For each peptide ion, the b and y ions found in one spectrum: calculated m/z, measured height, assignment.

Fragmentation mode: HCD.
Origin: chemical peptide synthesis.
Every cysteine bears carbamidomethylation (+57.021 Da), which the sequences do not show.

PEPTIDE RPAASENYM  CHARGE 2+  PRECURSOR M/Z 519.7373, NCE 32
* '726.35' '100' <b7>
* '612.31' '28' <b6>
* '150.06' '26' <y1>
* '889.42' '22' <b8>
* '313.12' '17' <y2>
* '396.24' '13' <b4>
* '483.27' '12' <b5>
* '445.21' '4' <b8^2>
* '325.20' '4' <b3>
* '363.68' '3' <b7^2>
* '254.16' '3' <b2>
* '427.16' '2' <y3>
* '306.66' '2' <b6^2>
* '242.14' '1' <b5^2>

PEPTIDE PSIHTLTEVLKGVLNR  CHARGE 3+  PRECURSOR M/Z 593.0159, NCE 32
* '558.34' '100' <y5>
* '740.44' '59' <y13^2>
* '671.91' '54' <y12^2>
* '686.43' '44' <y6>
* '840.49' '22' <y15^2>
* '185.09' '22' <b2>
* '343.72' '21' <y6^2>
* '978.53' '20' <b9>
* '799.51' '18' <y7>
* '621.38' '18' <y11^2>
* '796.98' '16' <y14^2>
* '489.77' '14' <b9^2>
* '879.46' '14' <b8>
* '175.12' '14' <y1>
* '440.23' '13' <b8^2>
* '435.24' '13' <b4>
* '1091.61' '12' <b10>
* '564.84' '12' <y10^2>
* '501.31' '10' <y4>
* '400.26' '10' <y7^2>
* '298.18' '9' <b3>
* '449.80' '7' <y8^2>
* '402.25' '7' <y3>
* '688.40' '4' <b13^2>

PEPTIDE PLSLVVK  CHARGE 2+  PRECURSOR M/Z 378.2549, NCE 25
* '545.37' '100' <y5>
* '658.45' '75' <y6>
* '147.11' '33' <y1>
* '211.14' '30' <b2>
* '510.33' '24' <b5>
* '246.18' '23' <y2>
* '411.26' '16' <b4>
* '298.18' '9' <b3>
* '345.25' '5' <y3>
* '609.40' '4' <b6>
* '458.33' '4' <y4>

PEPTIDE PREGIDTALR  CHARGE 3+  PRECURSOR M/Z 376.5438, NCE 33
* '440.23' '100' <b4>
* '359.24' '63' <y3>
* '460.29' '62' <y4>
* '175.12' '57' <y1>
* '575.31' '54' <y5>
* '288.20' '41' <y2>
* '668.34' '29' <b6>
* '553.31' '27' <b5>
* '254.16' '21' <b2>
* '334.67' '17' <b6^2>
* '220.62' '14' <b4^2>
* '383.20' '9' <b3>
* '515.79' '5' <y9^2>
* '230.65' '4' <y4^2>
* '769.38' '3' <b7>
* '277.16' '2' <b5^2>

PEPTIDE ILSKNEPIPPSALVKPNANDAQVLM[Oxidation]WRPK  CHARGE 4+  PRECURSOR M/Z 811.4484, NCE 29
* '783.42' '100' <y21^3>
* '895.52' '56' <b8>
* '685.39' '19' <b6>
* '828.42' '19' <y14^2>
* '1126.10' '17' <y20^2>
* '846.47' '16' <y6>
* '1174.63' '16' <y21^2>
* '733.38' '15' <y5>
* '391.72' '14' <b7^2>
* '227.18' '14' <b2>
* '782.44' '12' <b7>
* '892.47' '12' <y15^2>
* '945.53' '9' <y7>
* '244.17' '7' <y2>
* '586.35' '6' <y4>
* '556.35' '4' <b5>
* '751.07' '4' <y20^3>
* '537.30' '4' <y8^2>
* '1144.63' '4' <y9>
* '423.74' '4' <y6^2>
* '496.79' '4' <b9^2>
* '624.35' '4' <b12^2>
* '853.47' '4' <y23^3>
* '942.00' '4' <y16^2>
* '1077.58' '4' <y19^2>
* '630.33' '4' <y10^2>
* '314.21' '4' <b3>
* '473.27' '3' <y7^2>
* '998.54' '3' <y17^2>
* '1085.60' '3' <b21^2>
* '400.27' '3' <y3>
* '1050.08' '3' <b20^2>
* '1006.21' '3' <y27^3>
* '1073.59' '3' <y8>
* '595.31' '3' <y15^3>
* '572.82' '3' <y9^2>
* '343.20' '3' <b6^2>
* '680.90' '3' <b13^2>
* '1655.83' '3' <y14>
* '1000.54' '2' <b27^3>
* '147.11' '2' <y1>
* '1459.85' '2' <b14>
* '730.43' '2' <b14^2>
* '442.30' '2' <b4>
* '1149.63' '2' <b22^2>
* '779.89' '2' <y13^2>
* '367.19' '2' <y5^2>
* '448.27' '2' <b8^2>
* '628.34' '2' <y16^3>

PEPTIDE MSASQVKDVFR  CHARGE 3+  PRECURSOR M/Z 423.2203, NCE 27
* '568.81' '100' <y10^2>
* '525.29' '31' <y9^2>
* '489.77' '25' <y8^2>
* '664.38' '16' <y5>
* '536.28' '12' <y4>
* '763.45' '11' <y6>
* '421.26' '7' <y3>
* '219.08' '4' <b2>
* '175.12' '4' <y1>
* '978.54' '4' <y8>
* '446.26' '3' <y7^2>
* '891.50' '3' <y7>
* '322.19' '2' <y2>
* '382.23' '1' <y6^2>
* '332.69' '1' <y5^2>

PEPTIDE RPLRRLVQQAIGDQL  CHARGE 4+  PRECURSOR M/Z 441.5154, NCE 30
* '501.97' '100' <b13^3>
* '406.92' '36' <b10^3>
* '132.10' '17' <y1>
* '444.62' '16' <b11^3>
* '383.24' '16' <b9^3>
* '609.88' '16' <b10^2>
* '463.62' '14' <b12^3>
* '544.65' '14' <b14^3>
* '752.45' '8' <b13^2>
* '574.36' '5' <b9^2>
* '666.42' '3' <b11^2>
* '694.93' '3' <b12^2>
* '510.33' '2' <b8^2>

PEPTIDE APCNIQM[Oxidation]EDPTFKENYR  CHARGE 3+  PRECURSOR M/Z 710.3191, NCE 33
* '527.77' '100' <y8^2>
* '1054.53' '52' <y8>
* '856.43' '31' <y6>
* '709.36' '31' <y5>
* '581.27' '28' <y4>
* '957.48' '16' <y7>
* '452.23' '14' <y3>
* '556.25' '14' <b5>
* '443.17' '12' <b4>
* '329.13' '11' <b3>
* '1075.42' '11' <b9>
* '169.10' '11' <b2>
* '479.24' '10' <y7^2>
* '787.35' '9' <y12^2>
* '980.93' '8' <y15^2>
* '684.31' '8' <b6>
* '428.72' '8' <y6^2>
* '175.12' '8' <y1>
* '585.28' '8' <y9^2>
* '900.91' '7' <y14^2>
* '723.32' '6' <y11^2>
* '1169.56' '6' <y9>
* '843.89' '6' <y13^2>
* '1298.60' '5' <y10>
* '355.19' '4' <y5^2>
* '338.18' '4' <y2>
* '649.80' '3' <y10^2>
* '831.35' '2' <b7>
* '1445.64' '2' <y11>
* '960.39' '2' <b8>
* '1029.46' '1' <y16^2>

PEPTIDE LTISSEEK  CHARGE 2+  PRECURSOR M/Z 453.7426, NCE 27
* '692.35' '100' <y6>
* '579.26' '54' <y5>
* '793.39' '48' <y7>
* '215.14' '35' <b2>
* '492.23' '10' <y4>
* '276.16' '8' <y2>
* '346.68' '6' <y6^2>
* '147.11' '2' <y1>
* '405.20' '2' <y3>
* '415.26' '1' <b4>
* '397.20' '1' <y7^2>

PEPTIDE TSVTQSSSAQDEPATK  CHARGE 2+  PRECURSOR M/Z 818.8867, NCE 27
* '1120.51' '100' <y11>
* '416.25' '79' <y4>
* '1033.48' '53' <y10>
* '1349.62' '43' <y13>
* '946.45' '37' <y9>
* '1248.57' '30' <y12>
* '675.31' '26' <y13^2>
* '389.20' '25' <b4>
* '660.32' '20' <y6>
* '788.38' '18' <y7>
* '859.42' '17' <y8>
* '288.16' '16' <b3>
* '545.29' '15' <y5>
* '517.26' '13' <b5>
* '1221.52' '11' <b12>
* '248.16' '10' <y2>
* '189.09' '9' <b2>
* '604.29' '8' <b6>
* '624.79' '8' <y12^2>
* '724.85' '7' <y14^2>
* '147.11' '6' <y1>
* '778.36' '5' <b8>
* '849.39' '5' <b9>

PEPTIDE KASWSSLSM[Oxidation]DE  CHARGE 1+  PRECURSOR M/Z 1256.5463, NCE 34
* '760.40' '100' <b7>
* '847.43' '46' <b8>
* '473.25' '41' <b4>
* '560.28' '39' <b5>
* '647.31' '38' <b6>
* '497.15' '31' <y4>
* '287.17' '24' <b3>
* '410.12' '23' <y3>
* '1109.49' '16' <b10>
* '200.14' '11' <b2>
* '784.30' '8' <y7>
* '610.24' '7' <y5>
* '970.38' '7' <y8>
* '994.47' '6' <b9>
* '697.27' '5' <y6>

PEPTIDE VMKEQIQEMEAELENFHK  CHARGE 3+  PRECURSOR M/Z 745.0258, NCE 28
* '987.49' '100' <y8>
* '787.41' '66' <y6>
* '1001.98' '60' <y16^2>
* '916.45' '57' <y7>
* '674.33' '51' <y5>
* '1116.53' '47' <y9>
* '494.25' '38' <y8^2>
* '729.40' '37' <b6>
* '986.50' '34' <b8>
* '545.28' '33' <y4>
* '1117.54' '32' <b9>
* '937.93' '28' <y15^2>
* '1247.57' '27' <y10>
* '616.31' '25' <b5>
* '284.17' '25' <y2>
* '493.75' '24' <b8^2>
* '147.11' '24' <y1>
* '231.12' '20' <b2>
* '624.29' '20' <y10^2>
* '623.79' '18' <b10^2>
* '559.27' '17' <b9^2>
* '394.21' '15' <y6^2>
* '752.84' '15' <y12^2>
* '1376.62' '14' <y11>
* '488.25' '13' <b4>
* '857.45' '12' <b7>
* '659.31' '12' <b11^2>
* '429.23' '11' <b7^2>
* '809.38' '11' <y13^2>
* '873.41' '10' <y14^2>
* '558.77' '10' <y9^2>
* '1246.58' '10' <b10>
* '1067.50' '10' <y17^2>
* '431.24' '9' <y3>
* '458.73' '5' <y7^2>
* '359.21' '4' <b3>
* '1446.66' '4' <b12>
* '844.90' '3' <b14^2>

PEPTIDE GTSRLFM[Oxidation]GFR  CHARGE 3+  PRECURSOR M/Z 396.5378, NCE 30
* '515.27' '100' <y8^2>
* '379.21' '67' <y3>
* '175.12' '34' <y1>
* '526.24' '19' <y4>
* '159.08' '19' <b2>
* '402.21' '11' <b4>
* '662.36' '10' <b6>
* '471.75' '9' <y7^2>
* '322.19' '8' <y2>
* '673.31' '7' <y5>
* '786.40' '4' <y6>
* '565.79' '3' <y9^2>
* '331.68' '1' <b6^2>